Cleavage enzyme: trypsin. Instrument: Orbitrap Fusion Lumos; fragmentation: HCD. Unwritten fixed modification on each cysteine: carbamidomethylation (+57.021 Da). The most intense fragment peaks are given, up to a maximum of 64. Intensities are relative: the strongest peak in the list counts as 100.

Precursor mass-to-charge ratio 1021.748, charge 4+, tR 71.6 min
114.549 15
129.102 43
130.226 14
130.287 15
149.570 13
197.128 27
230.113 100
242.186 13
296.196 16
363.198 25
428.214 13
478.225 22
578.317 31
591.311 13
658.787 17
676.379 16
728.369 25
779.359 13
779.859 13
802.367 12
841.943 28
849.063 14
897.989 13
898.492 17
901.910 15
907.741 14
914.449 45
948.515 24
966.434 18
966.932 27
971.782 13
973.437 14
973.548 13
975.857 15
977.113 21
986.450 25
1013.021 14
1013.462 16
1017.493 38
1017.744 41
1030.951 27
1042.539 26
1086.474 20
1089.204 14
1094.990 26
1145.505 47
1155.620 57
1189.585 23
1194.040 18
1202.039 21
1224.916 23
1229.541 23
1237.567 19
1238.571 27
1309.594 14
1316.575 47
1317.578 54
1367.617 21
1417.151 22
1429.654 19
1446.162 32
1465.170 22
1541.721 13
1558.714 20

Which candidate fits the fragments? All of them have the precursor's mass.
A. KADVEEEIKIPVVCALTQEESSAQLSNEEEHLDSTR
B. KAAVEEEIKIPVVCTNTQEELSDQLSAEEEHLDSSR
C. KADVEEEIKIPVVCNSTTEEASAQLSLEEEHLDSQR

The answer is A. Totals of matched b and y ions: 27 for A, 0 for B and 11 for C.

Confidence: very high
Interpreted peaks: internal PV = 197.128, internal TQ = 230.113, internal IK = 242.186, internal PVV = 296.196, y3 = 363.198, y4 = 478.225, b10++ = 578.317, y5 = 591.311, y11++ = 658.787, b12++ = 676.379, y6 = 728.369, y13++ = 779.359, y13++ isotope = 779.859, b16++ = 897.989, b16++ isotope = 898.492, y16++ = 901.910, b8 = 914.449, b17++ = 948.515, y17++ = 966.434, y17++ isotope = 966.932, y26+++ = 977.113, y8 = 986.450, parent-NH3++++ = 1017.493, parent-NH3++++ isotope = 1017.744, y18++ = 1030.951, b9 = 1042.539, y19-NH3++ = 1086.474, y19++ = 1094.990, y20++ = 1145.505, b10 = 1155.620, y21++ = 1202.039, y10 = 1229.541, y22++ = 1237.567, y11 = 1316.575, y23++ = 1317.578, y12 = 1429.654, y26++ = 1465.170